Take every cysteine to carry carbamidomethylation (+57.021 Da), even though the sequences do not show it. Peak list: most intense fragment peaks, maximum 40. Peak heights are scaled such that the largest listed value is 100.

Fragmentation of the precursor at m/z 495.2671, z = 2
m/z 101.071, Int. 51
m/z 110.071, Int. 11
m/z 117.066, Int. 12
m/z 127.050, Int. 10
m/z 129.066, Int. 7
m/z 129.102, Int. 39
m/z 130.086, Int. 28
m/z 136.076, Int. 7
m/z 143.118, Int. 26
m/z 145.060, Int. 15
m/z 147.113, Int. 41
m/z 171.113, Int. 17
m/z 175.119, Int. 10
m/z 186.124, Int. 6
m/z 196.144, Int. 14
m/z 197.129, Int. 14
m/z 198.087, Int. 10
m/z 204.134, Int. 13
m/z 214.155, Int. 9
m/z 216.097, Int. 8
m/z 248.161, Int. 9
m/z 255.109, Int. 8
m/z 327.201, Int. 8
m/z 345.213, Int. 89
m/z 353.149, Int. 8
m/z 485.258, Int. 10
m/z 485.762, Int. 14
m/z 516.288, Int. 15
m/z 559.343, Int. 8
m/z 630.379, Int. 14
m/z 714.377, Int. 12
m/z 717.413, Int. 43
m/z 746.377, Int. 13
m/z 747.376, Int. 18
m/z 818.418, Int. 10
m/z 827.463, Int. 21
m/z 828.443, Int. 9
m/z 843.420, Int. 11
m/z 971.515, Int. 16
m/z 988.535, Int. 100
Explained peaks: [(147.113, "y1+ +K"), (248.161, "y2+ +T"), (345.213, "y3+ +P"), (559.343, "y5+ +TL"), (630.379, "y6+ +A"), (717.413, "y7+ +S"), (145.060, "b2+ +GS"), (843.420, "b9+"), (129.102, "y1-H2O+"), (130.086, "y1-NH3+"), (327.201, "y3-H2O+"), (827.463, "y8-H2O+"), (828.443, "y8-NH3+"), (127.050, "b2-H2O+"), (255.109, "b3-H2O+"), (117.066, "a2+"), (198.087, "int(SQ-H2O)"), (216.097, "int(SQ)"), (101.071, "imm Q")]
Assignment: GSQSATLPTK (prob. 0.99)
Modified residues: none
Calculated monoisotopic mass: 988.5189 Da
Intensity explained: 55%
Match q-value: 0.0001
From protein: Spectrin beta chain (sptbn1, A0AB13A3L2)
Protein positions: 2086-2095
Precursor neutral mass: 988.520 Da
Residues whose order the peaks leave open: G1-S2, T6-L7

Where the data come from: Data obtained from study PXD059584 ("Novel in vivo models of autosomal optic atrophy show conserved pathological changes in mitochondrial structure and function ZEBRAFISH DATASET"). Derived from Danio rerio. Conditions of this sample: material: larval heads. The proteins were cleaved with trypsin. Note that the instrument was Q Exactive. Charge deconvolution was applied to those fragments whose charge was readable.